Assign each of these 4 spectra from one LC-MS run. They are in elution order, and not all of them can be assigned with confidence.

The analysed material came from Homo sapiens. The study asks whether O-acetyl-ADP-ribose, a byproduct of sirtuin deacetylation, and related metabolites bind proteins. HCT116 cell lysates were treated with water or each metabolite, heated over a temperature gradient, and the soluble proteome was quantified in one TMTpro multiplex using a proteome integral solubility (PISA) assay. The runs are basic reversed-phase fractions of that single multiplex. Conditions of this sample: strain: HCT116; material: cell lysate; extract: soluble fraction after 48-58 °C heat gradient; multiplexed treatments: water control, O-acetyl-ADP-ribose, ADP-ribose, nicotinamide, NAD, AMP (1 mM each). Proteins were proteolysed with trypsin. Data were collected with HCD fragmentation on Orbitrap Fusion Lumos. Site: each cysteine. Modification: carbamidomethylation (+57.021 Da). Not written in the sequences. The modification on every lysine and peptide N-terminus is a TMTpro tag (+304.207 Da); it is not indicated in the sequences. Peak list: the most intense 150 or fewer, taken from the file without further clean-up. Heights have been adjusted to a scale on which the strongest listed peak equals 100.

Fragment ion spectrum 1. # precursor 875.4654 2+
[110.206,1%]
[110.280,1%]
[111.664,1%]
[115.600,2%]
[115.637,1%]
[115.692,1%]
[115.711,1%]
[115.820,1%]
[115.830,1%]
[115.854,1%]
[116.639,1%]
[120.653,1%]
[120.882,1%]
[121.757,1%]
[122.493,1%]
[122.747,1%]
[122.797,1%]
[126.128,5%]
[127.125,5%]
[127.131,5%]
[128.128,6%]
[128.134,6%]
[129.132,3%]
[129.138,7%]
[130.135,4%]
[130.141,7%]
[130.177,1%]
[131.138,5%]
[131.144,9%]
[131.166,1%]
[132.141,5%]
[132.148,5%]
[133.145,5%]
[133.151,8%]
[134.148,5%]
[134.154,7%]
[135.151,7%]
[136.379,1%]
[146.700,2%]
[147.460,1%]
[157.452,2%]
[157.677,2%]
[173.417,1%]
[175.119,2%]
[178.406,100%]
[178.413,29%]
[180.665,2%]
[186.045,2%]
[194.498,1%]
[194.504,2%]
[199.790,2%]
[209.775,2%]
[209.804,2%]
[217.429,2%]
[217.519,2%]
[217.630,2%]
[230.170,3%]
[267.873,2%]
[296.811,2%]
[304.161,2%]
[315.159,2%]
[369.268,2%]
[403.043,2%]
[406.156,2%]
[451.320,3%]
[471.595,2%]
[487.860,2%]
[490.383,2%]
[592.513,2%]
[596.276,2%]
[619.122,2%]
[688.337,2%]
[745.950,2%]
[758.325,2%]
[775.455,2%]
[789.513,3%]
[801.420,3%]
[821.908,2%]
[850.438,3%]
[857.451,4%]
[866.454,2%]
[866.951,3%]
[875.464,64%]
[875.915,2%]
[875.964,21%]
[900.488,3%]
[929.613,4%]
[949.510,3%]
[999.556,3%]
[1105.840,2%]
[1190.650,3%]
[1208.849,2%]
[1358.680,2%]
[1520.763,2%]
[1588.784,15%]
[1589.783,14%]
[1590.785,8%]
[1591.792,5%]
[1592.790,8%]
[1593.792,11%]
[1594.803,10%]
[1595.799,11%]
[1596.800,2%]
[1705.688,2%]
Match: SCAQVVLQAANER - 90%
Bond coverage: 8 of 12
Organism: Homo sapiens
Cleavage: one end was not made by the enzyme
Fragment annotation:
  175.119 y1
  304.161 y2
  688.337 y6
  801.420 y7
  900.488 y8
  999.556 y9
  1358.680 y12
  850.438 b5
  949.510 b6
  1190.650 b8
  866.454 p-H2O++
  866.951 p-NH3++
  875.464 p++
  126.128 reporter ion
  127.125 reporter ion
  127.131 reporter ion
  128.128 reporter ion
  128.134 reporter ion
  129.132 reporter ion
  129.138 reporter ion
  130.135 reporter ion
  130.141 reporter ion
  131.138 reporter ion
  131.144 reporter ion
  132.141 reporter ion
  132.148 reporter ion
  133.145 reporter ion
  133.151 reporter ion
  134.148 reporter ion
  134.154 reporter ion
  135.151 reporter ion
  875.964 p++ isotope

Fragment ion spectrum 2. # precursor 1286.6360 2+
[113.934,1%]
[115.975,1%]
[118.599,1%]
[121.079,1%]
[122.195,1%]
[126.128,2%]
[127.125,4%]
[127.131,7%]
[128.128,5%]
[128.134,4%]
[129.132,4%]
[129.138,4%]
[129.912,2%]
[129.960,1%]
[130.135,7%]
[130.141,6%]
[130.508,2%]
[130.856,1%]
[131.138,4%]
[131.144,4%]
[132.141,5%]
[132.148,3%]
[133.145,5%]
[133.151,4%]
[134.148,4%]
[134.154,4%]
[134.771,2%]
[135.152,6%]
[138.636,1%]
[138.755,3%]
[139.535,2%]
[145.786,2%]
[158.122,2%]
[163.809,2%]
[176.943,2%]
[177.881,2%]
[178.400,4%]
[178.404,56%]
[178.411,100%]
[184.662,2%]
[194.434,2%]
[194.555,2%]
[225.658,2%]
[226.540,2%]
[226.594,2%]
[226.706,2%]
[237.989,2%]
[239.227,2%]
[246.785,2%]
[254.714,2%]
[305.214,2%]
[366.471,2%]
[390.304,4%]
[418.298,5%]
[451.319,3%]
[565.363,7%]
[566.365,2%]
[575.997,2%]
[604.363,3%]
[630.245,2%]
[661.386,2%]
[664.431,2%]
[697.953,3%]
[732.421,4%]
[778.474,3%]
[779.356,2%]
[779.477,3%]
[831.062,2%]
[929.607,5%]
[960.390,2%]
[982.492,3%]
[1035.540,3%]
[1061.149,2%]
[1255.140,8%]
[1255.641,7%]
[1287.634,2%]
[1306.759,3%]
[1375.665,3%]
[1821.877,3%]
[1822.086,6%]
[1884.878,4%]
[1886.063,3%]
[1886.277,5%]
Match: IGEGAYGM(ox)VCSAYDNVNK - 90%
Bond coverage: 8 of 17
Organism: Homo sapiens
Cleavage: one end was not made by the enzyme
Fragment annotation:
  451.319 y1
  565.363 y2
  664.431 y3
  778.474 y4
  418.298 b1
  604.363 b3
  661.386 b4
  732.421 b5
  1035.540 b8-CH4SO
  390.304 a1
  305.214 tag ion
  126.128 reporter ion
  127.125 reporter ion
  127.131 reporter ion
  128.128 reporter ion
  128.134 reporter ion
  129.132 reporter ion
  129.138 reporter ion
  130.135 reporter ion
  130.141 reporter ion
  131.138 reporter ion
  131.144 reporter ion
  132.141 reporter ion
  132.148 reporter ion
  133.145 reporter ion
  133.151 reporter ion
  134.148 reporter ion
  134.154 reporter ion
  135.152 reporter ion
  566.365 y2 isotope
  779.477 y4 isotope

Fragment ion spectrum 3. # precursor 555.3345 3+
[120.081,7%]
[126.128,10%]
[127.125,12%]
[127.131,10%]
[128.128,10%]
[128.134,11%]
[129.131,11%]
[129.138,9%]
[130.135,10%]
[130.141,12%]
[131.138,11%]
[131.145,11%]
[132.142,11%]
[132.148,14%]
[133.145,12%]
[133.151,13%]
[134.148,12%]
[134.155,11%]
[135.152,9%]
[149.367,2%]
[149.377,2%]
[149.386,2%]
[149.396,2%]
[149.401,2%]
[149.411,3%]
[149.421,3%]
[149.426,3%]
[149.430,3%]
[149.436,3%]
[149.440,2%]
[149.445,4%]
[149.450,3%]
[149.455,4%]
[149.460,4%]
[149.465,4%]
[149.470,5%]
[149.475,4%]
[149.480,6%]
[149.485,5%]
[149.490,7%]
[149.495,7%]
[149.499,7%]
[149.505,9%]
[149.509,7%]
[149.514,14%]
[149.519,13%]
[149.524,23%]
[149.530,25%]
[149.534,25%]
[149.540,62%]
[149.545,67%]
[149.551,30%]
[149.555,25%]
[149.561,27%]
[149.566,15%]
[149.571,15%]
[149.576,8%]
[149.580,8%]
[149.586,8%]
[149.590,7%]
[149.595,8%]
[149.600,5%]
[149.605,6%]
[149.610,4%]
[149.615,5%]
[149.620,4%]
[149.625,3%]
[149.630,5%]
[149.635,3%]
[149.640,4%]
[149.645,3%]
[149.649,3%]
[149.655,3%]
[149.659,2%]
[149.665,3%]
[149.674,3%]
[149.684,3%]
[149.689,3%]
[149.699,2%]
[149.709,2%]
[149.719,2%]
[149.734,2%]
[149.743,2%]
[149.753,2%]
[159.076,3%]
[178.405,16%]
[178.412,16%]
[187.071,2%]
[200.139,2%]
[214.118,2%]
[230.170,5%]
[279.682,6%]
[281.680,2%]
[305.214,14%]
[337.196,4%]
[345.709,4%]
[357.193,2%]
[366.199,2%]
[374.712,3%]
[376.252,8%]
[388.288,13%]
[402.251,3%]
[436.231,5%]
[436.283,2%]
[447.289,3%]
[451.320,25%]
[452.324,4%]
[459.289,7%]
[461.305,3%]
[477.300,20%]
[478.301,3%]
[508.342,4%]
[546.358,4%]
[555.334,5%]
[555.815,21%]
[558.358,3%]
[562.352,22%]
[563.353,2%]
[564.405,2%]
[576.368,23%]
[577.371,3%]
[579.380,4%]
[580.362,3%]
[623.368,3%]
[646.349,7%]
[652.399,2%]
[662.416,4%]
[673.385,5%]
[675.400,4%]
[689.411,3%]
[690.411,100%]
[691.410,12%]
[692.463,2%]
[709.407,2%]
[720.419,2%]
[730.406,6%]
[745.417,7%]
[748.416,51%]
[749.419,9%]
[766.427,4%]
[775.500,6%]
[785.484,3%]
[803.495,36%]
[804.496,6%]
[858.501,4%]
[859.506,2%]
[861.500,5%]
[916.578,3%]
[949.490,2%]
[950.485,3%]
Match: ATVNLLGE(-h2o)EK - 55%; alternatively ATVNLLGEE(-h2o)K - 35%
Same sequence; the site is what is uncertain.
Organism: Homo sapiens
Fragment annotation for the first candidate:
  451.320 y1
  580.362 y2
  748.416 y4
  374.712 y4++
  861.500 y5
  376.252 b1
  477.300 b2
  576.368 b3
  690.411 b4
  803.495 b5
  916.578 b6
  562.352 y2-H2O
  281.680 y2-H2O++
  337.196 y3-H2O++
  730.406 y4-H2O
  366.199 y4-NH3++
  459.289 b2-H2O
  558.358 b3-H2O
  673.385 b4-NH3
  785.484 b5-H2O
  662.416 a4
  775.500 a5
  555.334 p+++
  305.214 tag ion
  126.128 reporter ion
  127.125 reporter ion
  127.131 reporter ion
  128.128 reporter ion
  128.134 reporter ion
  129.131 reporter ion
  129.138 reporter ion
  130.135 reporter ion
  130.141 reporter ion
  131.138 reporter ion
  131.145 reporter ion
  132.142 reporter ion
  132.148 reporter ion
  133.145 reporter ion
  133.151 reporter ion
  134.148 reporter ion
  134.155 reporter ion
  135.152 reporter ion
  452.324 y1 isotope
  478.301 b2 isotope
  563.353 y2-H2O isotope
  577.371 b3 isotope
  691.410 b4 isotope
  749.419 y4 isotope
  804.496 b5 isotope

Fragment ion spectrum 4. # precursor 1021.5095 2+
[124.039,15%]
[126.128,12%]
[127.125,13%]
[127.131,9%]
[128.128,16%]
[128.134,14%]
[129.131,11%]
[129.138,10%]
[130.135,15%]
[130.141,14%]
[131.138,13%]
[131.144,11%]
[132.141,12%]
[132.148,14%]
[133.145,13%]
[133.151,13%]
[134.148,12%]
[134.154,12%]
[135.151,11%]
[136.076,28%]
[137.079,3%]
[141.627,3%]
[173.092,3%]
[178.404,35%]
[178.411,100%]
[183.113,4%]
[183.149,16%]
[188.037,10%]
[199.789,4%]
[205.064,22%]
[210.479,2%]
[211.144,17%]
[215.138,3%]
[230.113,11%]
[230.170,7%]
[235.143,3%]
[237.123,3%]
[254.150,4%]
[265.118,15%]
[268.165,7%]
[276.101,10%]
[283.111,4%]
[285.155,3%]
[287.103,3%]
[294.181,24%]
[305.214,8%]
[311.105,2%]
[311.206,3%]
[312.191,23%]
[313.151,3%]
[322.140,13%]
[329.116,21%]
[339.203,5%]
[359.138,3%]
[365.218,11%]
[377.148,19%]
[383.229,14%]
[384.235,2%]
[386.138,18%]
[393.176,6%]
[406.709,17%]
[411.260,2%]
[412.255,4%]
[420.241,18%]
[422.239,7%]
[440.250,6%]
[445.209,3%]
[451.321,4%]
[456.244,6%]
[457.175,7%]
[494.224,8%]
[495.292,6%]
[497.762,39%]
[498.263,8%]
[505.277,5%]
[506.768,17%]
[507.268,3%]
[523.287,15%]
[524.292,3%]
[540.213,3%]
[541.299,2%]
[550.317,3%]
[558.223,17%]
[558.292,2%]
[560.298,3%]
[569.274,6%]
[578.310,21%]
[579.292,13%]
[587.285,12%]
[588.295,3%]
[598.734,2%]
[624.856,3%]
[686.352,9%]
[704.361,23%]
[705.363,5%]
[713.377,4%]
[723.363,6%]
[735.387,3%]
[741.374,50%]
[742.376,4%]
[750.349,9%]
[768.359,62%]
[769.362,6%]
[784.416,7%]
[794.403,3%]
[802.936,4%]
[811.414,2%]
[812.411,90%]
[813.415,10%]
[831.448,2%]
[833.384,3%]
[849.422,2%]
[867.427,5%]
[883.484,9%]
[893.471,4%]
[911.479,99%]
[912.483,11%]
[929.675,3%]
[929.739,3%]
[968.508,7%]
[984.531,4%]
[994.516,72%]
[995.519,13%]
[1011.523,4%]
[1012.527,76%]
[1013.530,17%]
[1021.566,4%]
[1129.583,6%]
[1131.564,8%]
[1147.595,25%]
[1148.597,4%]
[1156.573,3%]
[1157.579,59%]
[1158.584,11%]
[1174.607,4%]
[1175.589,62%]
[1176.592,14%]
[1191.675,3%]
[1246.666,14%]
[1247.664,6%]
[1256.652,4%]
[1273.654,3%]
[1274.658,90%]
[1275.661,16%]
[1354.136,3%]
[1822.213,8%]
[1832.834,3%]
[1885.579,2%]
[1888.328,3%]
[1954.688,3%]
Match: DGTYAVTYVPLTAGM(ox)Y - 99%
Bond coverage: 12 of 15
Organism: Homo sapiens
Cleavage: one end was not made by the enzyme
Fragment annotation:
  329.116 y2
  386.138 y3
  457.175 y4
  558.223 y5
  768.359 y7
  867.427 y8
  420.241 b1
  578.310 b3
  741.374 b4
  812.411 b5
  911.479 b6
  1012.527 b7
  1175.589 b8
  1274.658 b9
  265.118 y2-CH4SO
  311.105 y2-H2O
  322.140 y3-CH4SO
  393.176 y4-CH4SO
  494.224 y5-CH4SO
  540.213 y5-H2O
  704.361 y7-CH4SO
  750.349 y7-H2O
  849.422 y8-H2O
  560.298 b3-H2O
  723.363 b4-H2O
  794.403 b5-H2O
  893.471 b6-H2O
  994.516 b7-H2O
  1157.579 b8-H2O
  1256.652 b9-H2O
  550.317 a3
  713.377 a4
  784.416 a5
  883.484 a6
  984.531 a7
  1147.595 a8
  1246.666 a9
  173.092 TA internal
  183.149 PL-CO internal
  205.064 GM(ox) internal
  211.144 PL internal
  215.138 LT internal
  230.113 TAG internal
  276.101 AGM(ox) internal
  294.181 PLT-H2O internal
  312.191 PLT internal
  377.148 TAGM(ox) internal
  383.229 PLTA internal
  411.260 VPLT internal
  440.250 PLTAG internal
  587.285 PLTAGM(ox) internal
  136.076 imm. Y
  305.214 tag ion
  126.128 reporter ion
  127.125 reporter ion
  127.131 reporter ion
  128.128 reporter ion
  128.134 reporter ion
  129.131 reporter ion
  129.138 reporter ion
  130.135 reporter ion
  130.141 reporter ion
  131.138 reporter ion
  131.144 reporter ion
  132.141 reporter ion
  132.148 reporter ion
  133.145 reporter ion
  133.151 reporter ion
  134.148 reporter ion
  134.154 reporter ion
  135.151 reporter ion
  137.079 imm. Y isotope
  384.235 PLTA internal isotope
  705.363 y7-CH4SO isotope
  742.376 b4 isotope
  769.362 y7 isotope
  813.415 b5 isotope
  912.483 b6 isotope
  995.519 b7-H2O isotope
  1013.530 b7 isotope
  1148.597 a8 isotope
  1158.584 b8-H2O isotope
  1176.592 b8 isotope
  1247.664 a9 isotope
  1275.661 b9 isotope